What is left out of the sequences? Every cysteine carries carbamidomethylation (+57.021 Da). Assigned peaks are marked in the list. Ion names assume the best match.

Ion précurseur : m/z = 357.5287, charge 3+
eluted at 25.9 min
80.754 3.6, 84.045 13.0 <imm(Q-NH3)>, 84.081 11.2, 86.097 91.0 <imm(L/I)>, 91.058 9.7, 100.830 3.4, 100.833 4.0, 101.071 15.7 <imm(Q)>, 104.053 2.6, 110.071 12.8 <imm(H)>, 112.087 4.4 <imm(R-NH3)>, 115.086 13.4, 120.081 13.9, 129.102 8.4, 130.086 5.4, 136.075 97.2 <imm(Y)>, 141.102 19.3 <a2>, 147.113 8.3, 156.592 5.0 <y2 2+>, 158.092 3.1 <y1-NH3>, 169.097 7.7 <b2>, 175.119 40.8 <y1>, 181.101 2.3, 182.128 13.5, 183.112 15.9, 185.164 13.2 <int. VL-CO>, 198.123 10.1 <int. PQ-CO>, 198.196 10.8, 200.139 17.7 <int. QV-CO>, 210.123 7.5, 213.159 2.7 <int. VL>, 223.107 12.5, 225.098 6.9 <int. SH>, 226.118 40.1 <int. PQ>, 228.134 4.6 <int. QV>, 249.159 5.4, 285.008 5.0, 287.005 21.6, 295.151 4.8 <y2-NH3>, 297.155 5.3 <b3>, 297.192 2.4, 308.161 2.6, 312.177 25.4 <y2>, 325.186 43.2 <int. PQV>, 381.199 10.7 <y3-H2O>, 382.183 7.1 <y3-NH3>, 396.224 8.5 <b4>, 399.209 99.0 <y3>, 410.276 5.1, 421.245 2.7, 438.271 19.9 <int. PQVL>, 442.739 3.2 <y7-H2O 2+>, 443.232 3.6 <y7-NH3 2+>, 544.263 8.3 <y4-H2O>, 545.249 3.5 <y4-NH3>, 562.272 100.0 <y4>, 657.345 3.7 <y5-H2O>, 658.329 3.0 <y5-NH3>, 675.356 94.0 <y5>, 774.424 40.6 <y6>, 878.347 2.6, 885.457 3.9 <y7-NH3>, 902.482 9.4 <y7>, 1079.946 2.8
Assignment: APQVLYSHR (confidence 0.99)
Elemental formula: C48H75N15O13 | Calculated monoisotopic mass: 1069.5669 Da | Precursor mass error: -2.4 ppm | Cleavages seen: 7 of 8 | Source protein: Arp2/3 complex 34 kDa subunit (G4VMP1) | Protein positions: 197-205 | Neutral mass: 1069.564 Da | Order not shown by the fragments: A1-P2

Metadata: Source species: Schistosoma mansoni. Dissected worm fragments were sonicated, denatured with RapiGest, reduced, alkylated and trypsin-digested; 700 ng of peptides per run were separated over a 90 min gradient on a Q Exactive HF in positive mode with Top16 DDA. Sample conditions: material: esophageal fragment of adult worm; time: adult, 45 days after mouse infection. Proteins were proteolysed with trypsin. Which instrument? Q Exactive HF.